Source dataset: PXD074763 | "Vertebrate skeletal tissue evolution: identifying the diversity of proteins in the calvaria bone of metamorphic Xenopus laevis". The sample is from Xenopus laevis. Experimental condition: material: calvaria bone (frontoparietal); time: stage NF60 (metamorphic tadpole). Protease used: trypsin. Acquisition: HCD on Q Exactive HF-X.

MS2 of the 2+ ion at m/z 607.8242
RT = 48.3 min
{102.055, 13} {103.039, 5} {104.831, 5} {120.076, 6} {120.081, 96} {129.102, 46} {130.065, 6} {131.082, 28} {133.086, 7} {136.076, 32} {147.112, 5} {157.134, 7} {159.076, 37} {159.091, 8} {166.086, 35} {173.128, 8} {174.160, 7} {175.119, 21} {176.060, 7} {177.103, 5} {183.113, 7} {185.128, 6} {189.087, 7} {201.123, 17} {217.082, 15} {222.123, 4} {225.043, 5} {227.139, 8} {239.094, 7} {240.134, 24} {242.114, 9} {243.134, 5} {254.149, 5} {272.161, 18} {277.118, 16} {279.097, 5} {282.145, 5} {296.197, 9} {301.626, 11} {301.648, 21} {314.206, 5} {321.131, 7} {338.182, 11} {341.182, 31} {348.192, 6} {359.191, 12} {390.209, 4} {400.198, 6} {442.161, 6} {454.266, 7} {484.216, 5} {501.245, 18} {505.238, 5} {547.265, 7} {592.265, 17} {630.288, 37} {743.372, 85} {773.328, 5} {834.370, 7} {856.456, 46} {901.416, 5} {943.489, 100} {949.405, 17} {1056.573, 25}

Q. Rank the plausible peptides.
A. SALSILEYYR
Confidence: 99%

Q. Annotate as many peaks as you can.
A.
ion	m/z
imm E	102.055
a2	131.082
imm Y	136.076
AL-CO internal	157.134
b2	159.076
LS-CO internal	173.128
y1	175.119
LS-H2O internal	183.113
AL internal	185.128
LS internal	201.123
LE internal	243.134
b3-H2O	254.149
b3	272.161
LSI-H2O internal	296.197
LSI internal	314.206
y2	338.182
b4-H2O	341.182
b4	359.191
b5-H2O	454.266
y3-NH3	484.216
y3	501.245
y4	630.288
y5	743.372
y6	856.456
y7	943.489
y8	1056.573

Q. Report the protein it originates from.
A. Fibronectin type III domain-containing protein 1 (fndc1.S, A0A1L8G213), residues 842 to 851 (shared; other genes: 1).

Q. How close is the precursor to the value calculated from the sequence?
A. Calculation gives m/z 607.8244, hence an error of -0.4 ppm.